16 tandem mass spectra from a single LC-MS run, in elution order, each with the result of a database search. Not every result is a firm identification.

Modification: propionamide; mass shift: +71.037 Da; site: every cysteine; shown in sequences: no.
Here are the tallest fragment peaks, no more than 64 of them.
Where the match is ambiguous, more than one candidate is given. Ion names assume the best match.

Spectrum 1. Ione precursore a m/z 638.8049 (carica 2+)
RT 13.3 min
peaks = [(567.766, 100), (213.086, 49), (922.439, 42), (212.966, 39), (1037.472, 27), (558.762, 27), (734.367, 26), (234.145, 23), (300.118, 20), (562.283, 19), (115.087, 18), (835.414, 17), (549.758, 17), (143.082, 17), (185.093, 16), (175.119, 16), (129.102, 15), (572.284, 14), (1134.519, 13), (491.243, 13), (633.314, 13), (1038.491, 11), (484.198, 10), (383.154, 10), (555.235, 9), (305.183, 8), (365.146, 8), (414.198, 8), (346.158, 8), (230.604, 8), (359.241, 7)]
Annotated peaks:
mz,ion
234.145,y2
305.183,y3
491.243,y5
562.283,y6
633.314,y7
734.367,y8
835.414,y9
922.439,y10
1037.472,y11
1134.519,y12
567.766,y12++
143.082,b2
129.102,y1-H2O
558.762,y12-H2O++
115.087,a2
185.093,internal-PD-CO
213.086,internal-PD
300.118,internal-PDS
Top hit: AAPDSTTAAGEASK
Confidence in the match: almost certain, 99%

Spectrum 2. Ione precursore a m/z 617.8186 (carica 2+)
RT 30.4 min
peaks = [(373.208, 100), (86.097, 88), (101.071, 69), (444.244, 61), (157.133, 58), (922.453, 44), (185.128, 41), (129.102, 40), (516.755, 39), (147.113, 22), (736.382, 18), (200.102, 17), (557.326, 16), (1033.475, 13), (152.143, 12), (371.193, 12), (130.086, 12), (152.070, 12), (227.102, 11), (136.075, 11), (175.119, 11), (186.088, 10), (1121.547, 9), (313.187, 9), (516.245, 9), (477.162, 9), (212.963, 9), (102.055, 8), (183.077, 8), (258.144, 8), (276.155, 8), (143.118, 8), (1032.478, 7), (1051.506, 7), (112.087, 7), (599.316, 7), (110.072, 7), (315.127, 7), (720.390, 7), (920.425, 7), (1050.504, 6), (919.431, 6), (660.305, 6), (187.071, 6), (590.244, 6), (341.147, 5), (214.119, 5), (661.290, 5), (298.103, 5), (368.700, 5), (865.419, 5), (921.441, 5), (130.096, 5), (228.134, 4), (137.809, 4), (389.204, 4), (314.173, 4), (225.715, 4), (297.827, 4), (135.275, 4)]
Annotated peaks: none
Top hit: no peptide assigned

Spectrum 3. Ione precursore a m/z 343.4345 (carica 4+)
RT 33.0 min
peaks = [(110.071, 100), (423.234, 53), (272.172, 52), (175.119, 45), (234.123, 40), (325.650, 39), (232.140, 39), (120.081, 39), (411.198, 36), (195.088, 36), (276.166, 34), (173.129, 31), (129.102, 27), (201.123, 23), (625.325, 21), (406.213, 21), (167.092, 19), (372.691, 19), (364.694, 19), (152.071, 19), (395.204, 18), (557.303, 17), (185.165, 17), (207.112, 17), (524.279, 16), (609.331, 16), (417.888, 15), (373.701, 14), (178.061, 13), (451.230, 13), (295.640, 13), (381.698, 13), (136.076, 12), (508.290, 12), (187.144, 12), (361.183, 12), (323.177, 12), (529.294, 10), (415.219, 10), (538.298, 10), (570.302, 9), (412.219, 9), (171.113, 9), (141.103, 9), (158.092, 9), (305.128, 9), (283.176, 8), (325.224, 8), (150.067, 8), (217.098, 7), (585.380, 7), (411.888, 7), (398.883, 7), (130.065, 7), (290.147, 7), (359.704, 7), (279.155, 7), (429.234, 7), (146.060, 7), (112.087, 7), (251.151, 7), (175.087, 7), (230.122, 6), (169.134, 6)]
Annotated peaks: none
Top hit: unassigned

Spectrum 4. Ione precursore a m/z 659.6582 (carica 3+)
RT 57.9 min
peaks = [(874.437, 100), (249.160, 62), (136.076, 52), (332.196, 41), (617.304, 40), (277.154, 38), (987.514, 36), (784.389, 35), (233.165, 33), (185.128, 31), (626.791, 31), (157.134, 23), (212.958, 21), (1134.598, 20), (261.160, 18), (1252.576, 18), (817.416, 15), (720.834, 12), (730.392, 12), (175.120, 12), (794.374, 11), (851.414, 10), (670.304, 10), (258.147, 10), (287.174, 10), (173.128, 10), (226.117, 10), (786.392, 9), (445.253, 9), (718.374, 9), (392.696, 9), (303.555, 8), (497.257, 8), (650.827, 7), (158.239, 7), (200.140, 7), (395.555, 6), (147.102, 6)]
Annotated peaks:
mz,ion
175.120,y1
497.257,y4
784.389,y6
392.696,y6++
1252.576,y10
626.791,y10++
670.304,y11++
720.834,y12++
794.374,y13++
277.154,b2
249.160,a2
136.076,immonium Y
Top hit: YLLFTSPEQNPW(kyn)GHQR
Confidence in the match: highly likely, 85%
Alternatives: something else [less likely, 15%]

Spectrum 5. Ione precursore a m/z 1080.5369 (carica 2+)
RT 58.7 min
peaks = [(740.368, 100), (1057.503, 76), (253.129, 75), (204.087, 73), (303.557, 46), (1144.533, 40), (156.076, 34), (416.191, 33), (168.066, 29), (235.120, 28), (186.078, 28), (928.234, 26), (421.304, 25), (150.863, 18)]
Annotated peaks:
mz,ion
156.076,y1
253.129,y2
416.191,y3
740.368,y6
1057.503,y9
1144.533,y10
Top hit: VLTESTGSIQSPGYPNIYPH
Confidence in the match: highly likely, 90%

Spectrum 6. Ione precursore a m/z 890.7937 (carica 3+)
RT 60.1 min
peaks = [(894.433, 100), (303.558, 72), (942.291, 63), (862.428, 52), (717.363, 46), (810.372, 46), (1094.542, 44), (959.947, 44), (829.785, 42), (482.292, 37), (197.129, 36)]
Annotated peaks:
mz,ion
894.433,y17++
959.947,y18++
1094.542,y21++
197.129,b2
482.292,b5
Top hit: VPLTAVAVMPAPHTSITM(ox)ASSDSTLR picked at isotope +1
Confidence in the match: about even, 55%
Alternatives: something else [about even, 45%]

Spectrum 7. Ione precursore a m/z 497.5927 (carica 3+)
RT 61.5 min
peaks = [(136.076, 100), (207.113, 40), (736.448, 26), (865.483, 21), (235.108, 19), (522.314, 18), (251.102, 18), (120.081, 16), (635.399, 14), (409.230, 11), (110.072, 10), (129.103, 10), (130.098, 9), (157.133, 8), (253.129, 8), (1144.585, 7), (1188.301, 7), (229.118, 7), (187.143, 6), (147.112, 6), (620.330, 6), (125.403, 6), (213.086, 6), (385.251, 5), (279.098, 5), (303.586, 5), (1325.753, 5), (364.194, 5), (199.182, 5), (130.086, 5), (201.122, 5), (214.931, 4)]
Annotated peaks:
mz,ion
253.129,y2
409.230,y3
522.314,y4
635.399,y5
736.448,y6
865.483,y7
235.108,b2
207.113,a2
201.122,internal-LD-CO
229.118,internal-LD
251.102,internal-DY-CO
279.098,internal-DY
110.072,immonium H
136.076,immonium Y
Top hit: YALDYETLIRPH
Confidence in the match: almost certain, 99%

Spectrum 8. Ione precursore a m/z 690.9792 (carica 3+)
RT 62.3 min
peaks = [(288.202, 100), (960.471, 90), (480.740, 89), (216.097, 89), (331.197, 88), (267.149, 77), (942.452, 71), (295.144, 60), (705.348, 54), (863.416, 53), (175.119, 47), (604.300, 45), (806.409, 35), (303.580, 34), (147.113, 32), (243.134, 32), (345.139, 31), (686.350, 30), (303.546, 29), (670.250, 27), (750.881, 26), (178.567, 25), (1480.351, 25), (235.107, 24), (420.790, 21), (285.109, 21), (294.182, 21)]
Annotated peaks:
mz,ion
175.119,y1
288.202,y2
604.300,y5
705.348,y6
806.409,y7
863.416,y8
960.471,y9
480.740,y9++
295.144,b2
942.452,y9-H2O
267.149,a2
216.097,internal-TN
243.134,internal-LE
Top hit: FFLEASDGDEPGTTNSDLR
Confidence in the match: highly likely, 90%

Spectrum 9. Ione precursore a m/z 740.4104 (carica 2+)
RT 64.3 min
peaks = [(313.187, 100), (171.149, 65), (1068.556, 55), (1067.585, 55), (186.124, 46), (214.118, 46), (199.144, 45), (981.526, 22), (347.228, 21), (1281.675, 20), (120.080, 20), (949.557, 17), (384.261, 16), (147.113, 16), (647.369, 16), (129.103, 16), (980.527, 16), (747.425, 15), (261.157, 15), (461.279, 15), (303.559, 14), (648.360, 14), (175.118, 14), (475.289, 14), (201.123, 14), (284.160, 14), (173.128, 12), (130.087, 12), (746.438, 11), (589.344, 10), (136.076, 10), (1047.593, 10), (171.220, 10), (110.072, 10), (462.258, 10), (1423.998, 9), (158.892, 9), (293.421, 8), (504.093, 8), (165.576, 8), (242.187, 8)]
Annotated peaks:
mz,ion
147.113,y1
347.228,y3
462.258,y4
648.360,y6
747.425,y7
981.526,y9
1068.556,y10
1281.675,y12
199.144,b2
313.187,b3
129.103,y1-H2O
130.087,y1-NH3
242.187,y2-H2O
171.149,a2
173.128,internal-SL-CO
186.124,internal-VN-CO
201.123,internal-SL
214.118,internal-VN
120.080,immonium F
Top hit: VVNVSSFVSVN(deam)SLK
Confidence in the match: highly likely, 95%

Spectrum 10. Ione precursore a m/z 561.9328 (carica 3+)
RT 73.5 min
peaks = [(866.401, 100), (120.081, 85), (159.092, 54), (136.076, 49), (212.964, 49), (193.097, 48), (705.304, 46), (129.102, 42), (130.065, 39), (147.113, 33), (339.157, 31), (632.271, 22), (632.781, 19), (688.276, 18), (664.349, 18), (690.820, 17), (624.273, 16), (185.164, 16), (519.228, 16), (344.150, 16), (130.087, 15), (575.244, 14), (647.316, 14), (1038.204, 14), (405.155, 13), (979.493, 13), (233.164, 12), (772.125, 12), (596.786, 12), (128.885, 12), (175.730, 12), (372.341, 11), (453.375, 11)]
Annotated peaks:
mz,ion
147.113,y1
664.349,y4
866.401,y6
979.493,y7
519.228,b4
705.304,b5
129.102,y1-H2O
130.087,y1-NH3
647.316,y4-NH3
688.276,b5-NH3
344.150,b5-H2O++
159.092,immonium W
Top hit: KM(ox)ENWLSDW(diox)WLK
Confidence in the match: less likely, 20%
Alternatives: KM(ox)ENWLSDWW(diox)LK [less likely, 20%]; something else [about even, 60%]
The site of the modification is ambiguous.

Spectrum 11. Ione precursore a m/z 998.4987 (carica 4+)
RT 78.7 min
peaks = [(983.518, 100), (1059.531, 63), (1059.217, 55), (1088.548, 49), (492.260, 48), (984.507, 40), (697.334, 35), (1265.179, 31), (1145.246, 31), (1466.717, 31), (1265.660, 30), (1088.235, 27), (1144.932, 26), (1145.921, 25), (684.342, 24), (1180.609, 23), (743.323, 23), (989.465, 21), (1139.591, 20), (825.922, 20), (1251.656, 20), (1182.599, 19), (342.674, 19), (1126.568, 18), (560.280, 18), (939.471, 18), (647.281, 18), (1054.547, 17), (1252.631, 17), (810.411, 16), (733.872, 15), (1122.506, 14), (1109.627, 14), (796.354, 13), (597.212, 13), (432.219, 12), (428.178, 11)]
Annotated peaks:
mz,ion
432.219,y4
560.280,y5
697.334,y6
810.411,y7
939.471,y8
1180.609,y10
1251.656,y11
1466.717,y13
733.872,y13++
825.922,y15++
1265.179,y23++
1059.217,y29+++
1088.235,y30+++
1144.932,y32+++
796.354,b9-H2O
647.281,internal-PPEDHA
Top hit: ADGGQQGLSPPEDHAPQELAVQLALSQAQLEIHQGEAR picked at isotope +2
Confidence in the match: more likely than not, 80%
Alternatives: something else [less likely, 20%]

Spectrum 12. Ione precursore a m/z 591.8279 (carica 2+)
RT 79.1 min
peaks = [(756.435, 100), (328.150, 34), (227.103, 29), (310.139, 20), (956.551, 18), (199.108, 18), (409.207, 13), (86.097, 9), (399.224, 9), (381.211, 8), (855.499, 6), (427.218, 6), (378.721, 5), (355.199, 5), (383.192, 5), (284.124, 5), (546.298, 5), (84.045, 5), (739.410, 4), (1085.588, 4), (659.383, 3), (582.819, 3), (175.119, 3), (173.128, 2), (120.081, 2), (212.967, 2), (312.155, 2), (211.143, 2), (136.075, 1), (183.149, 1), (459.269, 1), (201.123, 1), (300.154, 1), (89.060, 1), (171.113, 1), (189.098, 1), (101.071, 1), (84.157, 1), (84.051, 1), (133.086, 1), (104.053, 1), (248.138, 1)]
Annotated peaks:
mz,ion
175.119,y1
459.269,y4
546.298,y5
659.383,y6
756.435,y7
378.721,y7++
855.499,y8
956.551,y9
1085.588,y10
227.103,b2
328.150,b3
427.218,b4
739.410,y7-NH3
310.139,b3-H2O
409.207,b4-H2O
199.108,a2
300.154,a3
399.224,a4
582.819,prec-H2O++
171.113,internal-AV
173.128,internal-TV-CO
183.149,internal-PL-CO
201.123,internal-TV
211.143,internal-PL
84.045,immonium E-H2O
86.097,immonium L/I
Top hit: PETVPLSAVNR
Confidence in the match: almost certain, 99%

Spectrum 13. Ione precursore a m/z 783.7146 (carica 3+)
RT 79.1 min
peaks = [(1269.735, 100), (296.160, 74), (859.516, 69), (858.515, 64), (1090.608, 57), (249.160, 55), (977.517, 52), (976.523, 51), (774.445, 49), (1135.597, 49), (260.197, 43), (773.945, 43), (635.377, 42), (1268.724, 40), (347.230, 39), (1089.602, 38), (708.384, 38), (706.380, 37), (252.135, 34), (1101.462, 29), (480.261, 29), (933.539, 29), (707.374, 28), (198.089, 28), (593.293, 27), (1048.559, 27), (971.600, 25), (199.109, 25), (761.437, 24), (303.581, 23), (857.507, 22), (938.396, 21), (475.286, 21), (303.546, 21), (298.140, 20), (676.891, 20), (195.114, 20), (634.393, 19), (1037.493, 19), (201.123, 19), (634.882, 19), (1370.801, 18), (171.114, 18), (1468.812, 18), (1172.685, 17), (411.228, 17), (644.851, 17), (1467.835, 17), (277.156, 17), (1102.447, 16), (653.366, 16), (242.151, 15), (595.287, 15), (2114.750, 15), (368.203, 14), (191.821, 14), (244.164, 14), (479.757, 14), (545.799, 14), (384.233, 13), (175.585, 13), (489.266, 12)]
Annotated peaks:
mz,ion
260.197,y2
244.164,y4++
634.393,y5
933.539,y8
1048.559,y9
1135.597,y10
706.380,y12++
277.156,b2
938.396,b8
1101.462,b9
858.515,y7-H2O
249.160,a2
859.516,y7-H2O isotope
Top hit: IYDMDKDGYISN(deam)GELFQVLK
Confidence in the match: highly likely, 90%

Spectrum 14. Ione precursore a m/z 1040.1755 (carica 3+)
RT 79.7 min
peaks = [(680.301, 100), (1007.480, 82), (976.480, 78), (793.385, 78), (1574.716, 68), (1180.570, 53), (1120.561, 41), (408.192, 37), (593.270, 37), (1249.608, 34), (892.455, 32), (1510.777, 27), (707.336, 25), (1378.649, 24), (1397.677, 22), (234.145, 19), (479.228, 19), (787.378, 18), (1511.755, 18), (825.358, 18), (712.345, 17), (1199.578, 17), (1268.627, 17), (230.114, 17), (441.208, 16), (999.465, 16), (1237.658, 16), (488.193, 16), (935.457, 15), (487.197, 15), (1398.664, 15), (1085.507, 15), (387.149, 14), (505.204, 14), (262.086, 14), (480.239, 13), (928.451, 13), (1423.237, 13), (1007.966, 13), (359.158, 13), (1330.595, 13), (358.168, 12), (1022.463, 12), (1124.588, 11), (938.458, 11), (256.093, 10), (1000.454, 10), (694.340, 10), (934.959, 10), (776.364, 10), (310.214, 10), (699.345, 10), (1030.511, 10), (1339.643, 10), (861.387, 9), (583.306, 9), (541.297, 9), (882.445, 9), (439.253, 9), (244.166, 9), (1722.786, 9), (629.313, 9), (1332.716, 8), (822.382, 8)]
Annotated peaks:
mz,ion
234.145,y2
408.192,y3
479.228,y4
593.270,y5
680.301,y6
793.385,y7
892.455,y8
1007.480,y9
1120.561,y10
1249.608,y11
1378.649,y12
583.306,b6
712.345,b7
1268.627,b12
1397.677,b13
699.345,b13++
1510.777,b14
934.959,b17++
776.364,y7-NH3
256.093,b3-H2O
694.340,b7-H2O
230.114,internal-TQ
262.086,internal-CS
310.214,internal-PVL
359.158,internal-TQE
387.149,internal-QEE
439.253,internal-PVLE
935.457,b17++ isotope
Top hit: DSAPVLEGLKEEEITQEEIDVLSNACSK picked at isotope +1
Confidence in the match: almost certain, 99%

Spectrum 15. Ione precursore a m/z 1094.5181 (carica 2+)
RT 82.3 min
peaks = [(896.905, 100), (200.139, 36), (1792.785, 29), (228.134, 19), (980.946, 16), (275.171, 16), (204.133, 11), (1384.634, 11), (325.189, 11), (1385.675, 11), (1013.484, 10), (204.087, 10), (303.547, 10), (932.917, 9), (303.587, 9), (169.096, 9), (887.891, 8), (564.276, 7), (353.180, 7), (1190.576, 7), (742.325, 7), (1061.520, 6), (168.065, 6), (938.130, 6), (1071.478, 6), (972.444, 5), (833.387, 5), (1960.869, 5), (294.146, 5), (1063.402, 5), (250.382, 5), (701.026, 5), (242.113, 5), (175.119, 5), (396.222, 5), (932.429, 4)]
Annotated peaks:
mz,ion
204.133,y2
275.171,y3
1061.520,y9
1190.576,y10
1792.785,y15
896.905,y15++
932.429,y16++
1960.869,y17
980.946,y17++
228.134,b2
325.189,b3
396.222,b4
887.891,y15-H2O++
972.444,y17-NH3++
200.139,a2
169.096,internal-PA
Top hit: NLPAPGTW(diox)EEYFESFLAGK
Confidence in the match: less likely, 35%
Alternatives: something else [more likely than not, 65%]

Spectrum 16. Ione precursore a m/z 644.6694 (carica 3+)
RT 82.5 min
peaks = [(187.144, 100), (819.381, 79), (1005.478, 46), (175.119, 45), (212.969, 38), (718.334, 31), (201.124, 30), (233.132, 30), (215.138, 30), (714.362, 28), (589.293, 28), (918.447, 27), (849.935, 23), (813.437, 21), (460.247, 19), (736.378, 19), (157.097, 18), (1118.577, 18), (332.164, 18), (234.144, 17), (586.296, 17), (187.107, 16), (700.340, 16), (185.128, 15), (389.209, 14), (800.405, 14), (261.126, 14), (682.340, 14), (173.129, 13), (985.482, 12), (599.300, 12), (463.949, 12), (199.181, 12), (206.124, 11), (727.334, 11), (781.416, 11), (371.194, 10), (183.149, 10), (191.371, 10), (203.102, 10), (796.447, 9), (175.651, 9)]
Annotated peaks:
mz,ion
175.119,y1
389.209,y3
460.247,y4
589.293,y5
718.334,y6
819.381,y7
918.447,y8
1005.478,y9
1118.577,y10
215.138,b2
714.362,b7
813.437,b8
849.935,y16-H2O++
187.144,a2
173.129,internal-LS-CO
185.128,internal-AI
187.107,internal-SV
201.124,internal-LS
Top hit: TIEDAIAVLSVTEEAVDR picked at isotope +1
Confidence in the match: almost certain, 99%

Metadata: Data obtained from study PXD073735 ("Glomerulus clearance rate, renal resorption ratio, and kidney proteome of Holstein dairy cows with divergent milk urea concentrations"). The sample derives from Bos taurus. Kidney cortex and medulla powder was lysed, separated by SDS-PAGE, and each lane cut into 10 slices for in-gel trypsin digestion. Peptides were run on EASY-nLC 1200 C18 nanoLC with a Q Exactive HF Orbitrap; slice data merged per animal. Sample conditions: strain: German Holstein; material: kidney cortex and medulla; medium: total mixed ration, 15% crude protein. The peptides come from proteins digested with trypsin. The measurements were made on Q Exactive HF.